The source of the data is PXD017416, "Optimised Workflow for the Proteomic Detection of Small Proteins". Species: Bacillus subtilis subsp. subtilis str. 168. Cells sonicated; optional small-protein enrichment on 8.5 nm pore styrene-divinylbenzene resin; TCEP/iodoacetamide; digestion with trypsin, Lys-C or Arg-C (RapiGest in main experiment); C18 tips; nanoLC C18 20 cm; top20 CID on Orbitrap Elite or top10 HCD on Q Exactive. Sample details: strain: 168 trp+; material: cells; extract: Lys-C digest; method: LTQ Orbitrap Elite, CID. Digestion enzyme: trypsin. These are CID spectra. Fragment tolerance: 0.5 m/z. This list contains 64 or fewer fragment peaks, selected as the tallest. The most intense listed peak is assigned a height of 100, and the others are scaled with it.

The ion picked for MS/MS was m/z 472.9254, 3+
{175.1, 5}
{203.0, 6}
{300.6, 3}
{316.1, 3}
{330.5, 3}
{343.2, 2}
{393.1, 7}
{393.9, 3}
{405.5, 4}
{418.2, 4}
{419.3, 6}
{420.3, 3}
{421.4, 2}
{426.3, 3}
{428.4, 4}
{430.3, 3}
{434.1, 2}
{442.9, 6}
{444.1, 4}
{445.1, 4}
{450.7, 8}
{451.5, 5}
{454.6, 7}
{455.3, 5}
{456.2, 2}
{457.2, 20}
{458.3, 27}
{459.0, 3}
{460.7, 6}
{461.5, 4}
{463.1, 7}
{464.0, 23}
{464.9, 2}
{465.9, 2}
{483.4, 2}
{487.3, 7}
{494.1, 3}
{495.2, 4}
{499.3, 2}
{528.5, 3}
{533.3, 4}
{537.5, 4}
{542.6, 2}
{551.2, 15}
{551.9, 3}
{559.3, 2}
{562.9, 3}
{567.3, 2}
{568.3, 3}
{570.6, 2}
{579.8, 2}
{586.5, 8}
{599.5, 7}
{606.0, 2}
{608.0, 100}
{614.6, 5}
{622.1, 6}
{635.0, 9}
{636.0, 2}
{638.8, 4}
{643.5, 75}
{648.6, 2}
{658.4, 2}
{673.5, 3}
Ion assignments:
418.2	y4
533.3	y5
551.2	y9^2+
608.0	y10^2+
643.5	y11^2+
203.0	b2
316.1	b3
Call: MALQRLK[Carbamyl]DAAEK
Confidence in the match: moderate, 75%
Other candidates: MALQRLKDAAEK[Carbamyl] - very weak, 5%; anything else - very weak, 20%
Neutral mass: 1415.754 Da